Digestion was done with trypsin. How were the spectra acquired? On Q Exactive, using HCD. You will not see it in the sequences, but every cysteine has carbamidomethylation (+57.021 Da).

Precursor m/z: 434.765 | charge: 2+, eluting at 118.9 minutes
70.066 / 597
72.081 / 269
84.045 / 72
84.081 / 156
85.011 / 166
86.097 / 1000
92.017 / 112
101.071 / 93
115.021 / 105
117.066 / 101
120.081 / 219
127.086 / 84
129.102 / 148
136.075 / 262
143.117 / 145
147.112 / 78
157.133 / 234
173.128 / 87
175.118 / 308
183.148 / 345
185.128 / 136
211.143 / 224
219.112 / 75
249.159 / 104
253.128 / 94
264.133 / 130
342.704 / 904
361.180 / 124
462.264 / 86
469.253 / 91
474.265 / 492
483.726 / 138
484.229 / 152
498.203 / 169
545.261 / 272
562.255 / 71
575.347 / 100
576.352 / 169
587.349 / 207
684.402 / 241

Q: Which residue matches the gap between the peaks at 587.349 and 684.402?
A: The separation is 97.053, consistent with proline (P) at residue mass 97.053.

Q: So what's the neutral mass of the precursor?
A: 867.515 Da; that is (m/z − 1.00728) times 2.

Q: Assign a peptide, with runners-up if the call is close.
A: {"LAPLLADR": "99%"}

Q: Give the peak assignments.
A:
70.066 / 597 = Imm-P
72.081 / 269 = unknown
84.045 / 72 = unknown
84.081 / 156 = unknown
85.011 / 166 = unknown
86.097 / 1000 = Imm-L/I
92.017 / 112 = unknown
101.071 / 93 = unknown
115.021 / 105 = unknown
117.066 / 101 = unknown
120.081 / 219 = unknown
127.086 / 84 = unknown
129.102 / 148 = unknown
136.075 / 262 = unknown
143.117 / 145 = unknown
147.112 / 78 = unknown
157.133 / 234 = a2+
173.128 / 87 = unknown
175.118 / 308 = y1+
183.148 / 345 = int(PL-CO)
185.128 / 136 = b2+
211.143 / 224 = int(PL)
219.112 / 75 = unknown
249.159 / 104 = unknown
253.128 / 94 = unknown
264.133 / 130 = unknown
342.704 / 904 = y6++
361.180 / 124 = y3+
462.264 / 86 = unknown
469.253 / 91 = unknown
474.265 / 492 = y4+
483.726 / 138 = unknown
484.229 / 152 = unknown
498.203 / 169 = unknown
545.261 / 272 = unknown
562.255 / 71 = unknown
575.347 / 100 = unknown
576.352 / 169 = unknown
587.349 / 207 = y5+
684.402 / 241 = y6+